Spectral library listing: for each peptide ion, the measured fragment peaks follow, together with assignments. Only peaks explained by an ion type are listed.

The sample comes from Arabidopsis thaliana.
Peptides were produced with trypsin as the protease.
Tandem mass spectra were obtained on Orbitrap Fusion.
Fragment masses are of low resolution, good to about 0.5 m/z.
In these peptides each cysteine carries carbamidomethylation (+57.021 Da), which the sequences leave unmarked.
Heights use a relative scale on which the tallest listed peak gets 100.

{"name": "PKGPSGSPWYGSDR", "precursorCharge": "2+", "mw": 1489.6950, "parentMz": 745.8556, "peakList": [[136.1,5,"immonium Y"],[175.1,27,"y1"],[226.1,69,"b2"],[283.2,16,"b3"],[360.2,7,"y3-NH3"],[417.1,10,"y4-NH3"],[434.2,12,"y4"],[697.5,68,"y13^2+"],[736.6,76,"precursor-H2O^2+"],[880.4,23,"y7"],[881.5,16,"y7 13C"],[967.5,8,"y8"],[968.4,5,"y8 13C"],[1024.6,9,"y9"],[1025.5,6,"y9 13C"],[1029.6,4,"a10"],[1111.5,8,"y10"],[1208.6,24,"y11"],[1209.6,17,"y11 13C"],[1247.7,5,"y12-H2O"],[1265.6,100,"y12"],[1266.6,73,"y12 13C"],[1316.7,8,"b13"],[1317.7,7,"b13 13C"],[1393.8,3,"y13"]]}
Confidence in the match: 99%

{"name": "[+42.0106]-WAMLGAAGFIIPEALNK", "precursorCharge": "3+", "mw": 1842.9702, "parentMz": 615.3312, "peakList": [[120.2,24,"immonium F"],[129.1,12,"y1-H2O"],[147.2,11,"y1"],[201.1,18,"a1"],[223.1,12,"y4^2+"],[229.2,14,"b1"],[261.2,15,"y2"],[300.2,30,"b2"],[336.3,33,"y6^2+"],[431.2,19,"b3"],[445.4,12,"y4"],[474.3,16,"b9^2+"],[601.4,18,"b5"],[671.4,100,"y6"],[743.3,23,"b7"],[744.5,9,"b7 13C"],[784.6,27,"y7"],[785.5,11,"y7 13C"],[800.4,52,"b8"],[801.5,20,"b8 13C"],[897.7,7,"y8"],[947.6,26,"b9"],[948.5,9,"b9 13C"],[1060.7,15,"b10"],[1061.6,4,"b10 13C"],[1399.7,2,"b13"]]}
Confidence in the match: 90%